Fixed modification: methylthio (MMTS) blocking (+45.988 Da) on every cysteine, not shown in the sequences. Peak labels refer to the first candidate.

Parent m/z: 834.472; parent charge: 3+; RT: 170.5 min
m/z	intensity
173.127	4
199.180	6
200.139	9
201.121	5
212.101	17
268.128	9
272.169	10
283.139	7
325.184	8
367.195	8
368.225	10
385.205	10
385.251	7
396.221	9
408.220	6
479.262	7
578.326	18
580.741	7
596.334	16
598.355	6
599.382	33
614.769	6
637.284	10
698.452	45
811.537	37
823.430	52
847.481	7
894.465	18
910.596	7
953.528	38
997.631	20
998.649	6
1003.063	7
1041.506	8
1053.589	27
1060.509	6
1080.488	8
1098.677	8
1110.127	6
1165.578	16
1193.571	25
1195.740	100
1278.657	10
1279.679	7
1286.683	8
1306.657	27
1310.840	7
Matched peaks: [(272.169, "y2"), (385.251, "y3"), (599.382, "y5"), (698.452, "y6"), (811.537, "y7"), (910.596, "y8"), (997.631, "y9"), (1098.677, "y10"), (1195.740, "y11"), (953.528, "y17²⁺"), (1003.063, "y18²⁺"), (1053.589, "y19²⁺"), (1110.127, "y20²⁺"), (283.139, "b3"), (396.221, "b4"), (596.334, "b6"), (1080.488, "b10"), (1193.571, "b11"), (1306.657, "b12"), (368.225, "y3-NH3"), (479.262, "b5-H2O"), (578.326, "b6-H2O"), (1165.578, "a11"), (1278.657, "a12"), (173.127, "int. TV-CO"), (201.121, "int. TV"), (212.101, "int. PN"), (325.184, "int. PNI"), (385.205, "int. PTSV")]
Shortlist:
  APNITVPDYSIIPTSVLVTLLPR plus a sodium ion in place of a proton (+21.982 Da), site not determined (strong, 90%)
Protein match: Transcriptional activator of sulfur metabolism MET4 (MET4, P32389) | Protein positions: 342-364 | Protein's organism: Saccharomyces cerevisiae | Neutral mass: 2500.394 Da

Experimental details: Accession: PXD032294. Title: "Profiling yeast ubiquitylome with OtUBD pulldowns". Sample: Saccharomyces cerevisiae. The sample: material: whole cell lysate, affinity pulldown eluate; medium: YPD; time: mid-exponential phase. Proteins were subjected to digestion with trypsin. Analysis was carried out on Q Exactive.